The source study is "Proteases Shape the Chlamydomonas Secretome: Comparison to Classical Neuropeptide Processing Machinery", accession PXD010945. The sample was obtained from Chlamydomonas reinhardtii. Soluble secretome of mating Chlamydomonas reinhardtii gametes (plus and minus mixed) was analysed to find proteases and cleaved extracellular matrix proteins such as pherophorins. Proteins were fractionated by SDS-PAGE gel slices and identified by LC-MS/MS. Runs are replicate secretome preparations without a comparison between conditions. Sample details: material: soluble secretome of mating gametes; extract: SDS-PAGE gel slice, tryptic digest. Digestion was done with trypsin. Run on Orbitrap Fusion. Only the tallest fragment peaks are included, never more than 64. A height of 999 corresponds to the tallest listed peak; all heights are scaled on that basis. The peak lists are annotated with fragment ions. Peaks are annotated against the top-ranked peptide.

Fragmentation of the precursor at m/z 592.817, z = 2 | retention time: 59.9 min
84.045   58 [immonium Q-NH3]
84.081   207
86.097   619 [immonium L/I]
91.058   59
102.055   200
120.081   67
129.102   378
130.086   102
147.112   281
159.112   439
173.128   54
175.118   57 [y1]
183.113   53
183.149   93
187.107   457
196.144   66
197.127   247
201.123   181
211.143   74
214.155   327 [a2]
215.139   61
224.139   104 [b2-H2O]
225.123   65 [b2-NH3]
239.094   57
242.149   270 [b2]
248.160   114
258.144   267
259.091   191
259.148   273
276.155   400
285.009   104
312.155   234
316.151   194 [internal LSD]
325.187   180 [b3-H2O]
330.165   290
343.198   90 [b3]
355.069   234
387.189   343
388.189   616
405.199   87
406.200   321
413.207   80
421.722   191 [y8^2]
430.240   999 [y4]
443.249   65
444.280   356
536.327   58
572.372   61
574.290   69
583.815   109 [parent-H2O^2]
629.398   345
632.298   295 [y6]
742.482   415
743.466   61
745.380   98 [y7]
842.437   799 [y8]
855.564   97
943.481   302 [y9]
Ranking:
* QLTPLSDPASR	99%
Modifications: none
Elemental formula: C50H85N15O18
Monoisotopic mass: 1183.6197 Da
Explained intensity: 37%
Protein: Uroporphyrinogen decarboxylase (CHLRE_02g073700v5, A8I9S9)
Position in protein: 145-155
Measured neutral mass: 1183.619 Da